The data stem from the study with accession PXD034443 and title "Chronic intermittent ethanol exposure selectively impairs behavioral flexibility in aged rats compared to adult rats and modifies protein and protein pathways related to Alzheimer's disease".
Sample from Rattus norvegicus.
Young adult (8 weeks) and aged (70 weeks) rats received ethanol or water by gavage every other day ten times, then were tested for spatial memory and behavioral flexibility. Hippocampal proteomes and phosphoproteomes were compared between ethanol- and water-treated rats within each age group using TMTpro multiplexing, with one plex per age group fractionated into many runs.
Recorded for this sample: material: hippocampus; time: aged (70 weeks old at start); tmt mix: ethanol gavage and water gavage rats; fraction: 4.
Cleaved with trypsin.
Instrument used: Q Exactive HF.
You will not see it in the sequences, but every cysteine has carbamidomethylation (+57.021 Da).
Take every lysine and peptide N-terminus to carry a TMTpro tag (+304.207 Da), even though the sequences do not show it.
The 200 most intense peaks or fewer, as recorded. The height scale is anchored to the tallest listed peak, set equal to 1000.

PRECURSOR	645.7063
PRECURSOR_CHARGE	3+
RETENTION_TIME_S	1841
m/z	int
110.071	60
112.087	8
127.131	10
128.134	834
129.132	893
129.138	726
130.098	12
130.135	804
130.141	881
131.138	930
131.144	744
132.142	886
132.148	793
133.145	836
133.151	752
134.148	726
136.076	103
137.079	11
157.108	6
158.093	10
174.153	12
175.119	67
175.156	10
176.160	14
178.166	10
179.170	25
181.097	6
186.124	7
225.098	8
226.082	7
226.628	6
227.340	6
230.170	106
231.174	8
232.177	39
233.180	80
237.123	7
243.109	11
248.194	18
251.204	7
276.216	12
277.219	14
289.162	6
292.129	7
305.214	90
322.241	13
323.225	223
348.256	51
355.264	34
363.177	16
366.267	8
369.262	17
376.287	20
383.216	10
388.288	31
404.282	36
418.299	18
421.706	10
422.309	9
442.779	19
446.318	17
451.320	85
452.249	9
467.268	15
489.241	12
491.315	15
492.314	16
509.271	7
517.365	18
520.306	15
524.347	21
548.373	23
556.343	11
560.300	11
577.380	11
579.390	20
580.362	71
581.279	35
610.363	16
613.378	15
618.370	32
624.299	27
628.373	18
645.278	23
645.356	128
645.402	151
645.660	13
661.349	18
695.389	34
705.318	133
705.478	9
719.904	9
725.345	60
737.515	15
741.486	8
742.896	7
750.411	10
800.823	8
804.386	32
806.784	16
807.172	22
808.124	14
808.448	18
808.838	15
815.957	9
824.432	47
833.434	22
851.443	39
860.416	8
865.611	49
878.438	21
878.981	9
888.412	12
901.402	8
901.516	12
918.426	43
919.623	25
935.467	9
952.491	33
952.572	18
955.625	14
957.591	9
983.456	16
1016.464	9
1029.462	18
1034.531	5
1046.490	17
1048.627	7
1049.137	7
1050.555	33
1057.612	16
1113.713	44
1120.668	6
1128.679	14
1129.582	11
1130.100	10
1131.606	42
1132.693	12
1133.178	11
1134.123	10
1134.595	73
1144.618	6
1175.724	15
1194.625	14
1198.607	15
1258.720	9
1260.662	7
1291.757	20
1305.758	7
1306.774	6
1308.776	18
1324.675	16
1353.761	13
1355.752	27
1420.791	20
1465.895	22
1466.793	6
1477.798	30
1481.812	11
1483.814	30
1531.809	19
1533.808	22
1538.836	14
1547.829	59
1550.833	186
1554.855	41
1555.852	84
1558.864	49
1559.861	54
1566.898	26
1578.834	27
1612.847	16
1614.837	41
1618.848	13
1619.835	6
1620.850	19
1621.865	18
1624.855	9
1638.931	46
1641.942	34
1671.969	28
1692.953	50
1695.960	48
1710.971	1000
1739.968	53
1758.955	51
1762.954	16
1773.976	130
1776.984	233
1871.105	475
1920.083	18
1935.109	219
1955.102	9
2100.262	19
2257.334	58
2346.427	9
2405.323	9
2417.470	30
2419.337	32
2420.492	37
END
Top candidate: KM[Oxidation]VQEDEK
How sure: 90%
PTMs: oxidation on M2
Chemical formula: C65[13C]21H146N14[15N]6O26S
Calculated mass: 1934.0964 Da
Bonds covered: 7 of 7
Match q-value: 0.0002
Protein match: Rho guanine nucleotide exchange factor 9 (Arhgef9, Q9QX73)
Organism: Rattus norvegicus
Precursor neutral mass: 1934.097 Da
Labelled peaks: [(127.131, "tag reporter"), (128.134, "tag reporter"), (129.132, "tag reporter"), (129.138, "tag reporter"), (130.135, "tag reporter"), (130.141, "tag reporter"), (131.138, "tag reporter"), (131.144, "tag reporter"), (132.142, "tag reporter"), (132.148, "tag reporter"), (133.145, "tag reporter"), (133.151, "tag reporter"), (134.148, "tag reporter"), (305.214, "tag ion"), (369.262, "b(1)^2"), (442.779, "b(2)^2"), (451.320, "y(1)"), (492.314, "b(3)^2"), (556.343, "b(4)^2"), (580.362, "y(2)"), (695.389, "y(3)"), (737.515, "b(1)"), (742.896, "b(7)^2"), (824.432, "y(4)"), (919.623, "b(3)-64"), (935.467, "y(5)-17"), (952.491, "y(5)"), (955.625, "a(3)"), (1034.531, "y(6)-17"), (1134.595, "y(7)-64"), (1291.757, "b(6)-64"), (1355.752, "b(6)"), (1420.791, "b(7)-64"), (1466.793, "b(7)-18"), (1935.109, "prec")]